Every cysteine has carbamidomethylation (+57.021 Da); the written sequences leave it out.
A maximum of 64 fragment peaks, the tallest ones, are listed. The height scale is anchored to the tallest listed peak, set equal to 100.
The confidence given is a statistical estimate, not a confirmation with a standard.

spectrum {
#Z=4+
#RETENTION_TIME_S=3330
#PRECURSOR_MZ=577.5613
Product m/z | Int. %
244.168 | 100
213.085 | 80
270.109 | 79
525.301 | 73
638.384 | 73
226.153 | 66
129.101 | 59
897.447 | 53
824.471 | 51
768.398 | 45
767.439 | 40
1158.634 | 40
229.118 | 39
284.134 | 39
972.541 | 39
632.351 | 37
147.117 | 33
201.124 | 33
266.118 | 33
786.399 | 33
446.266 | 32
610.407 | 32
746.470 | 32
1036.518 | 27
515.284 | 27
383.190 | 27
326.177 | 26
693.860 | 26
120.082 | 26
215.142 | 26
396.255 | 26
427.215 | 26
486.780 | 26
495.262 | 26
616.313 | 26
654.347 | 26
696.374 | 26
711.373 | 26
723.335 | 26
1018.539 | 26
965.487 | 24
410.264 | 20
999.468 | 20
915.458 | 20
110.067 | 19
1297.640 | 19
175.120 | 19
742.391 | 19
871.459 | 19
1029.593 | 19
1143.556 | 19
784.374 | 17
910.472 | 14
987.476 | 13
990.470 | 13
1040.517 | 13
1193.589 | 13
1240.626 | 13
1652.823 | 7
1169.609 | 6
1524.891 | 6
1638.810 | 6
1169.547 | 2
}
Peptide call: APKVEIEGPDIEGPEGGFKIPK
Certainty: 0.99
Other possibilities: none
PTMs: none
Precursor error: +0.1 ppm
Share of listed intensity explained: 46%
Cleavages seen: 12 of 21
Order not shown by the fragments: A1-V4, P14-E15, G16-I20, P21-K22
Identified fragments: Imm-F = 120.082, y1-H2O = 129.101, y2-H2O = 226.153, y2 = 244.168, int(GPD) = 270.109, int(GPDI) = 383.190, b4 = 396.255, y9++ = 486.780, y14+++ = 495.262, y10++ = 515.284, b5 = 525.301, b6 = 638.384, y13++ = 693.860, y14++ = 742.391, y7 = 746.470, b7 = 767.439, y9 = 972.541, b10-H2O = 1018.539, y10 = 1029.593, b10 = 1036.518, y11 = 1158.634, y16-NH3 = 1652.823

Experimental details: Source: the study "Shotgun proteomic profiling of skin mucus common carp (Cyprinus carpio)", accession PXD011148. Species sampled: Cyprinus carpio. The study examines how common carp skin mucus proteins change after exposure to the ciliate parasite Ichthyophthirius multifiliis. Fish were exposed by cohabitation with naturally infected gourami, and their skin mucus was sampled at 1 and 9 days post-exposure, alongside non-exposed controls (3 fish per group). Conditions of this sample: material: skin mucus; treatment: non-exposed control; group: non-exposed control. Digestion was done with trypsin. The mass spectrometer was TripleTOF 5600.